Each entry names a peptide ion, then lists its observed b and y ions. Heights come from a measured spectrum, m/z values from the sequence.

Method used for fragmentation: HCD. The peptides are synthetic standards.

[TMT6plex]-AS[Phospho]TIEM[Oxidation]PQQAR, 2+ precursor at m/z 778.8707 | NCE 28
175.119 26 y1
246.156 11 y2
301.207 32 b1
374.215 7 y3
468.206 42 b2
502.273 3 y4
569.253 7 b3
599.326 61 y5
746.361 100 y6
811.380 50 b5
875.404 21 y7
958.415 25 b6
988.488 8 y8
1089.536 30 y9

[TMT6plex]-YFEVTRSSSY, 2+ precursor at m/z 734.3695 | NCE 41
182.081 19 y1
269.113 15 y2
393.234 37 b1
513.284 5 b6++
540.302 28 b2
599.278 8 y5
643.833 3 b9++
669.345 100 b3
700.326 6 y6
768.413 37 b4
799.394 15 y7
869.461 14 b5
928.437 7 y8
1075.505 21 y9

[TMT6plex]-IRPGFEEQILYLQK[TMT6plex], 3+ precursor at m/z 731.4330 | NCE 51
250.181 3 b2++
327.218 8 b4++
343.254 53 b1
376.276 100 y1
400.753 8 b5++
465.274 50 b6++
499.355 28 b2
504.334 62 y2
529.795 59 b7++
593.825 50 b8++
617.418 31 y3
650.367 4 b9++
653.430 7 b4
780.482 14 y4
800.498 9 b5
893.566 4 y5
929.541 32 b6
1058.583 47 b7
1186.642 17 b8
1299.726 1 b9